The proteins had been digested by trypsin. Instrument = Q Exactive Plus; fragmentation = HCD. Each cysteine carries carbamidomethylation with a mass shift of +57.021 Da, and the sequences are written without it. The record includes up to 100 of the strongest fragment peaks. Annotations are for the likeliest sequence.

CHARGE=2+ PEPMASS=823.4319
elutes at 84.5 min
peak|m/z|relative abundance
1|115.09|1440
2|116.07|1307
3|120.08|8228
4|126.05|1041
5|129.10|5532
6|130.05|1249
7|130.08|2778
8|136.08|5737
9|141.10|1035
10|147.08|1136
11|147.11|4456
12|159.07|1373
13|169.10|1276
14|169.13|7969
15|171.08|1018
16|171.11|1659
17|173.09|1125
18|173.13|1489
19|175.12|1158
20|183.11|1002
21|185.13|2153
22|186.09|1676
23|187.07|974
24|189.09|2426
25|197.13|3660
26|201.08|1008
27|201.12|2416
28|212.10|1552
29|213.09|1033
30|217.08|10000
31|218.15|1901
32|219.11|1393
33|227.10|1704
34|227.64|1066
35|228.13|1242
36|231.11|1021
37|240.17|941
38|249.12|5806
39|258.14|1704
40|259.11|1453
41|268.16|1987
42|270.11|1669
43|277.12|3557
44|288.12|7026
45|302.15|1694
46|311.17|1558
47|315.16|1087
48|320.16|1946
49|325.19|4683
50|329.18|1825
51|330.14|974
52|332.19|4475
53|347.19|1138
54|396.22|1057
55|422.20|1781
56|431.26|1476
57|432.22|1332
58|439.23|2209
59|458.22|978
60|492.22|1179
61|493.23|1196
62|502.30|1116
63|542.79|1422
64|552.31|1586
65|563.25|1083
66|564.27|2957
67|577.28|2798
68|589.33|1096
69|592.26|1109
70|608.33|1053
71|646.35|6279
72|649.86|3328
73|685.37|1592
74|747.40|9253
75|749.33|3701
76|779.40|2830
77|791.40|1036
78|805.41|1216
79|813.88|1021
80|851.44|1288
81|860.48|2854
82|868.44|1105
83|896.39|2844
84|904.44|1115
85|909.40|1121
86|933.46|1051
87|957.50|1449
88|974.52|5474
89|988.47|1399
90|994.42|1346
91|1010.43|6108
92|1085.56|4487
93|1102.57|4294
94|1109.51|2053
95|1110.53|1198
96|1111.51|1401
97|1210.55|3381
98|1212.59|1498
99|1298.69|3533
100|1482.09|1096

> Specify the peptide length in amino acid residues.
16 residues in total.

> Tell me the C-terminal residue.
Lysine, symbol K.

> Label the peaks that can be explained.
147.11,y1
332.19,y3
431.26,y4
502.30,y5
589.33,y6
646.35,y7
747.40,y8
860.48,y9
974.52,y10
1102.57,y11
1298.69,y13
649.86,y13++
685.37,y14++
277.12,b2
129.10,y1-H2O
130.08,y1-NH3
258.14,y2-NH3
315.16,y3-NH3
957.50,y10-NH3
1085.56,y11-NH3
542.79,y11-H2O++
259.11,b2-H2O
330.14,b3-H2O
249.12,a2
320.16,a3
228.13,int AVG
268.16,int APV
311.17,int NLT-H2O
325.19,int PVQ
329.18,int NLT
396.22,int APVQ
439.23,int PVQN
552.31,int PVQNL
120.08,Imm-F

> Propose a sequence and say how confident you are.
EFAPVQNLTGSAVGQK (very high, 99%)

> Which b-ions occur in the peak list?
b2.

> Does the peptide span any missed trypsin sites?
No missed sites.

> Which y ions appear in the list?
y1, y3, y4, y5, y6, y7, y8, y9, y10, y11, y13 and y14.

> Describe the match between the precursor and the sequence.
Theoretical m/z 823.4308; mass error +1.3 ppm.